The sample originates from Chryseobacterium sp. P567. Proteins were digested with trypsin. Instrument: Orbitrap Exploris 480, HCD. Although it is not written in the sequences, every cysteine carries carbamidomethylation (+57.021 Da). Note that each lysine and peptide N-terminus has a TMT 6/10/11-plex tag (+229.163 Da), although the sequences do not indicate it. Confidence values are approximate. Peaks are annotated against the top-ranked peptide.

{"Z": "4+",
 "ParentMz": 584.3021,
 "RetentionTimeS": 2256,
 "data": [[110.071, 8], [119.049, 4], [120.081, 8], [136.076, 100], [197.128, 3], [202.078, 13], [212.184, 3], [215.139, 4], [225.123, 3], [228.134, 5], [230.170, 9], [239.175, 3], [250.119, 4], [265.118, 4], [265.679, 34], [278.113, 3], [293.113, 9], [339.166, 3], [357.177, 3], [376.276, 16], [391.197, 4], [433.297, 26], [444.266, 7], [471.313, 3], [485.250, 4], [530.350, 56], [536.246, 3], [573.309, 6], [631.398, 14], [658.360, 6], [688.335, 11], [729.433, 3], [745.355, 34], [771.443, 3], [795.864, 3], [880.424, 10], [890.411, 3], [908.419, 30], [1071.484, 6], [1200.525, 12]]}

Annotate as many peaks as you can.
376.28  y1 +K
433.30  y2 +G
530.35  y3 +P
265.68  y3 2+
631.40  y4 +T
444.27  b2 +VD
573.31  b3 +E
688.34  b4 +D
745.36  b5 +G
908.42  b6 +Y
1071.48  b7 +Y
1200.53  b8 +E
890.41  b6-H2O
880.42  a6
197.13  int LT-H2O
215.14  int LT
228.13  int LN
250.12  int NY-CO
265.12  int YE-CO
278.11  int NY
293.11  int YE
339.17  int ELN-H2O
357.18  int ELN
391.20  int LNY
136.08  imm Y
230.17  whole tag

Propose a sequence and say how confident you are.
1. VDEDGYYELNYLTPGK | confident, 99%